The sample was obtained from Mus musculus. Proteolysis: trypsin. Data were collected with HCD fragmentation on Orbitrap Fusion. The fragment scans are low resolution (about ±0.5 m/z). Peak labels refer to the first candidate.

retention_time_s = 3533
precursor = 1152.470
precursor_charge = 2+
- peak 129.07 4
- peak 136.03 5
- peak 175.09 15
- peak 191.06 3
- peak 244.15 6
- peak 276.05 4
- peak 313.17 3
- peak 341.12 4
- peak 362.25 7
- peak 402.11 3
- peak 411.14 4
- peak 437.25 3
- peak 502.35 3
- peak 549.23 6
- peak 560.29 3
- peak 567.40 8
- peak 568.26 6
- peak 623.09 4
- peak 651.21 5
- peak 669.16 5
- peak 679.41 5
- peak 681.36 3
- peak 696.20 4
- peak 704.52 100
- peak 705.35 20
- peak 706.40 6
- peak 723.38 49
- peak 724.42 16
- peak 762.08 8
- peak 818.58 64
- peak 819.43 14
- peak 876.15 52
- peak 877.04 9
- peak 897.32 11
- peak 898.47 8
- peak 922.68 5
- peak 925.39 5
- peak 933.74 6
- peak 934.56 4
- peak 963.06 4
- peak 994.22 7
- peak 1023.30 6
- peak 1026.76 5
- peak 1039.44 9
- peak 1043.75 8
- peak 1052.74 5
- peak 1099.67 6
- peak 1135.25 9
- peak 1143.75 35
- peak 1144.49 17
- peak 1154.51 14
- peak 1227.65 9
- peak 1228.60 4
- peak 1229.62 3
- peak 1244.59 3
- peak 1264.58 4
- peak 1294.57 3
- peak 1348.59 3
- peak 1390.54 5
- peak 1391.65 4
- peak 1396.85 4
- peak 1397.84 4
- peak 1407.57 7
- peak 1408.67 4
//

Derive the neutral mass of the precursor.
A neutral mass of 2302.925 Da follows from (m/z − 1.00728) × 2.

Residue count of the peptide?
Residues: 20.

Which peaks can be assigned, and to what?
704.52 y12++
818.58 y14++
876.15 y15++
723.38 y6+
1143.75 precursor-H2O++
724.42 y6+ isotope
175.09 y1+
897.32 b8+
1039.44 y9-NH3+
1227.65 y11-NH3+
762.08 y13++
898.47 b8+ isotope
1407.57 y12+
136.03 imm. Y
669.16 b6+
1390.54 y12-NH3+
925.39 y8+
651.21 b6-H2O+
1408.67 y12+ isotope
1228.60 y11-NH3+ isotope
1391.65 y12-NH3+ isotope
411.14 a4+
276.05 b3+
1244.59 y11+
402.11 y3+
191.06 a2+
560.29 y5+
313.17 y2-H2O+

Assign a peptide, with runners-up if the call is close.
SMGYDDLDYGMMSDYGTARR (high, 99%)

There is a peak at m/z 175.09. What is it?
The ion y1+ accounts for m/z 175.09: the last residue (R), charge 1+.

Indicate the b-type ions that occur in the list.
b3, b6 and b8.

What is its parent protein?
Catenin delta-1 (Ctnnd1, P30999), residues 288 to 307; number of other genes with the same peptide: 2.